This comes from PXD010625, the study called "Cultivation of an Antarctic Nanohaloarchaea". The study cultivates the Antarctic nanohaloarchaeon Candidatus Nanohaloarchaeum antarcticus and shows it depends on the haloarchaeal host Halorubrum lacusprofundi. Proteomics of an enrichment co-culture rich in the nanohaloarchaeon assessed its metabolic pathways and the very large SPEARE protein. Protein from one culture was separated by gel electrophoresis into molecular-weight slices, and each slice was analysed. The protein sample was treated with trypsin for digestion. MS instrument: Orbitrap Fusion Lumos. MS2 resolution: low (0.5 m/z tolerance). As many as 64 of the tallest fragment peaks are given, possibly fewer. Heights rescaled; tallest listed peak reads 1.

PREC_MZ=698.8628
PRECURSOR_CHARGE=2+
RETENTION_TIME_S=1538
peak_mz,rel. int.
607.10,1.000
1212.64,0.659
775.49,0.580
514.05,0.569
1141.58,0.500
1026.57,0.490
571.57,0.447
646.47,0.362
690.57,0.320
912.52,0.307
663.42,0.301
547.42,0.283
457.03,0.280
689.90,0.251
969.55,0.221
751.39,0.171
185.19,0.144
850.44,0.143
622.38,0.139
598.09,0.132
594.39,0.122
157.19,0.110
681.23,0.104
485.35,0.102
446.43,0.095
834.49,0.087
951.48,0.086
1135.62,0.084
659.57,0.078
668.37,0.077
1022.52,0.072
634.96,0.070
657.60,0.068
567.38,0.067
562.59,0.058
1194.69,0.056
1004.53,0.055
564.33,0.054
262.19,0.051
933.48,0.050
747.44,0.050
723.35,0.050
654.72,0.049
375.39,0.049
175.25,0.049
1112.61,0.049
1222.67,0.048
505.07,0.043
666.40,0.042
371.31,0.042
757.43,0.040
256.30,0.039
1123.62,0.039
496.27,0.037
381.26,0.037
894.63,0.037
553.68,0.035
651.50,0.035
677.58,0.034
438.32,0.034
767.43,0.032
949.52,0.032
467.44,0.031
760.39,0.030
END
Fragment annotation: 175.25 y1 +R, 262.19 y2 +S, 375.39 y3 +L, 446.43 y4 +A, 547.42 y5 +T, 646.47 y6 +V, 775.49 y7 +E, 912.52 y8 +H, 457.03 y8^2, 969.55 y9 +G, 1026.57 y10 +G, 514.05 y10^2, 1141.58 y11 +D, 571.57 y11^2, 1212.64 y12 +A, 607.10 y12^2, 663.42 y13^2 +L, 185.19 b2 +AL, 256.30 b3 +A, 371.31 b4 +D, 622.38 b7 +GGH, 751.39 b8 +E, 850.44 b9 +V, 951.48 b10 +T, 1022.52 b11 +A, 1135.62 b12 +L, 1222.67 b13 +S, 757.43 y7-H2O, 894.63 y8-H2O, 1123.62 y11-H2O, 598.09 y12-H2O^2, 933.48 b10-H2O, 1004.53 b11-H2O, 594.39 a7, 723.35 a8, 157.19 a2 or y1-H2O, 485.35 b6 or y9^2, 689.90 prec-H2O^2
Call: ALADGGHEVTALSR [almost certain, 99%]
Modified residues: none
Chemical formula: C58H97N19O21
Precursor mass error: +0.3 ppm
Measured neutral mass: 1395.711 Da
Order taken from the database: none